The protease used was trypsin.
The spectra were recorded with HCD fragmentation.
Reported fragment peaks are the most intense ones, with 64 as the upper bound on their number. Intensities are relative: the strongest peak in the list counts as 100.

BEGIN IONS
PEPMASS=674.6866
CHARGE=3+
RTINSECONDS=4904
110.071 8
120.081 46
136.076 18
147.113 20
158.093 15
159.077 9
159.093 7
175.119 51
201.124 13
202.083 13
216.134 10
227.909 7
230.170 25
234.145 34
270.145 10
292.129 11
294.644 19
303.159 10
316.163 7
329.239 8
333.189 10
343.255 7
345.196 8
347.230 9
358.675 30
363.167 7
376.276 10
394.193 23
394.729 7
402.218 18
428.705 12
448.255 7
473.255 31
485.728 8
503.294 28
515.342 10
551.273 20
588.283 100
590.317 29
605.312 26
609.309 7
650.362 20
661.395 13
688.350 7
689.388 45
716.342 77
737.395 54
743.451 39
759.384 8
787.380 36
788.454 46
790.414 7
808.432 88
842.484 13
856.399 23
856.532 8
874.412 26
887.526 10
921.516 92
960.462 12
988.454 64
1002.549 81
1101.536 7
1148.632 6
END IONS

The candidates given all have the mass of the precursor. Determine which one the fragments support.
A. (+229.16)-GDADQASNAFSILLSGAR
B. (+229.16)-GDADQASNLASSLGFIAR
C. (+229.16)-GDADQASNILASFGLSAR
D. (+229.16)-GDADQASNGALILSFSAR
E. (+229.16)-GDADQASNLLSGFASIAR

Choice C, (+229.16)-GDADQASNILASFGLSAR.

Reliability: 0.99
What each peak is:
588.28	b4
921.52	y9
808.43	y8
716.34	b5
988.45	b8
737.40	y7
175.12	y1
120.08	immonium F
787.38	b6
473.26	b3
503.29	y5
874.41	b7
230.17	whole tag
856.40	b7-H2O
650.36	y6
402.22	b2
158.09	y1-NH3
201.12	internal LS
202.08	internal SN
960.46	a8
292.13	internal SFG
333.19	y3
159.08	internal AS
759.38	a6
363.17	internal ASFG
1101.54	b9
688.35	a5
316.16	y3-NH3
790.41	y8-H2O